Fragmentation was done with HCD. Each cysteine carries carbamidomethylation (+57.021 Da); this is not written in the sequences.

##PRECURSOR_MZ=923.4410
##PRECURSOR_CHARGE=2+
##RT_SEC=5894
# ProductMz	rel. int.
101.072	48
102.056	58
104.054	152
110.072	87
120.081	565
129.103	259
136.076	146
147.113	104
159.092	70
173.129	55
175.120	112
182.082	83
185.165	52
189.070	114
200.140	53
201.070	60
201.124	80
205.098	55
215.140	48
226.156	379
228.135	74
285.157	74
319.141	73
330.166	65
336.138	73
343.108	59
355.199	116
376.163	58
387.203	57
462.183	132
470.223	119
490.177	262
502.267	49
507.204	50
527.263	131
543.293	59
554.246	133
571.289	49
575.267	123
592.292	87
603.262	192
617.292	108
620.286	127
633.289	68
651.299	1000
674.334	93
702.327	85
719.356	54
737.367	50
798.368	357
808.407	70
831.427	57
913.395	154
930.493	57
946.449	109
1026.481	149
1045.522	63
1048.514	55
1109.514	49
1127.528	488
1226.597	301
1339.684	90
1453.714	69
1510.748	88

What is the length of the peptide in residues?
Its length is 16 residues.

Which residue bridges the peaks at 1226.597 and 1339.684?
Gap 113.087: leucine or isoleucine (L/I), residue mass 113.084.

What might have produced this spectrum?
  MGFGNLVTLDFPKEDY (confidence 0.99)

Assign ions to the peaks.
102.06,Imm-E
104.05,Imm-M
120.08,Imm-F
136.08,Imm-Y
173.13,int VT-CO
182.08,y1
189.07,b2
200.14,int NL-CO
201.12,int VT
205.10,int GF
215.14,int TL
226.16,int PK
228.14,int NL
285.16,int GNL
319.14,int FGN
330.17,int TLD
336.14,b3
355.20,int PKE
376.16,int GFGN
470.22,int PKED
490.18,b5-NH3
502.27,int FPKE
507.20,b5
554.25,y4
592.29,a6
603.26,b6-NH3
620.29,b6
633.29,y5-H2O
651.30,y5
702.33,b7-NH3
719.36,b7
798.37,y6
913.40,y7
1026.48,y8
1048.51,b10
1109.51,y9-H2O
1127.53,y9
1226.60,y10
1339.68,y11
1453.71,y12
1510.75,y13

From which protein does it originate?
Serine/threonine-protein kinase TAO3 (TAOK3, Q9H2K8), residues 882 to 897.

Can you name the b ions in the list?
b2, b3, b5, b6, b7 and b10.

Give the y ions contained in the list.
y1, y4, y5, y6, y7, y8, y9, y10, y11, y12 and y13.

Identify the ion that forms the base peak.
Identity of m/z 651.299: y5 - the last 5 residues (PKEDY), charge 1+.